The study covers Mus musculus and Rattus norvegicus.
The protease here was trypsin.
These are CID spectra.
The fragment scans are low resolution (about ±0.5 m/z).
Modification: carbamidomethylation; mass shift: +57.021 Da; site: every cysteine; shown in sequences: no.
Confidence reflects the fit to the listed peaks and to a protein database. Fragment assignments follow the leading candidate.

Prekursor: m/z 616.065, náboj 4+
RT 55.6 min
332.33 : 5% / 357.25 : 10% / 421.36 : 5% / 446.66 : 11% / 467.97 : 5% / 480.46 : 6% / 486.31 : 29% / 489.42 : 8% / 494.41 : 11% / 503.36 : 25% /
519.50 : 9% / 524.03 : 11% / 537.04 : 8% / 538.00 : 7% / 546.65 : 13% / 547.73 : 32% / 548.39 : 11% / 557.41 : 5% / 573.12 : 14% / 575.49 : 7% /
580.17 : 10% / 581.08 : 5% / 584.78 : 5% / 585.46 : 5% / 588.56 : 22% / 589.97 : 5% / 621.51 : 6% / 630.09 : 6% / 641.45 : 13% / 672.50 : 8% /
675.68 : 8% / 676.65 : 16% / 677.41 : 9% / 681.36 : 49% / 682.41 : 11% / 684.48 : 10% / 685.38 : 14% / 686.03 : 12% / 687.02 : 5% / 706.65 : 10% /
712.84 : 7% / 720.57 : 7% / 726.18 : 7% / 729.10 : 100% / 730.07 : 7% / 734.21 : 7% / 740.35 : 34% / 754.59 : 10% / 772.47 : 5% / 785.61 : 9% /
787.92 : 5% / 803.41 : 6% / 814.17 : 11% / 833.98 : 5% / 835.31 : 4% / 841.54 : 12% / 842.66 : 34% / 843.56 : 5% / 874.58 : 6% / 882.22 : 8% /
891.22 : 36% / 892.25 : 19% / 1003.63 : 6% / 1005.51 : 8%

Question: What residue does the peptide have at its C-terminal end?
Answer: Residue: lysine (K).

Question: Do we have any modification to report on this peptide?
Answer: Yes. On the peptide: oxidation on M13.

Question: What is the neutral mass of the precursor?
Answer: 2460.231 Da, the result of (m/z minus 1.00728) times 4.

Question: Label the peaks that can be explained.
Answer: y3 +PLK (357.25), y4 +H (494.41), y5 +F (641.45), y6 +L (754.59), y7 +S (841.54), y9²⁺ +PV (519.50), y10²⁺ +G (547.73), y11²⁺ +M[Oxidation] (621.51), y12²⁺ +Q (685.38), y13²⁺ +S (729.10), y14²⁺ +L (785.61), y15²⁺ +G (814.17), y16²⁺ +G (842.66), y17²⁺ +P (891.22), y20³⁺ +HQA (706.65), y21³⁺ +T (740.35), b6 (681.36), b8 +PG (835.31), b9²⁺ +G (446.66), b10 +L (1005.51), b10²⁺ (503.36), b13²⁺ +SQM[Oxidation] (684.48), b14²⁺ +G (712.84), y17-H2O²⁺ (882.22), b6 isotope (682.41)

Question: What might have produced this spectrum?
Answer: DQTHQAPGGLSQM[Oxidation]GPVSLFHPLK [0.99]

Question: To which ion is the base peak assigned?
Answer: The peak at m/z 729.10 is assigned to y13²⁺, which represents the last 13 residues (SQMGPVSLFHPLK), charge 2+.

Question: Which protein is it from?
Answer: Voltage-dependent N-type calcium channel subunit alpha-1B (Cacna1b, O55017, Mus musculus), residues 1863 to 1885; number of other genes with the same peptide: 2.

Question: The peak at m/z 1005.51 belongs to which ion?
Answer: Peak m/z 1005.51 -> b10: the first 10 residues (DQTHQAPGGL), charge 1+.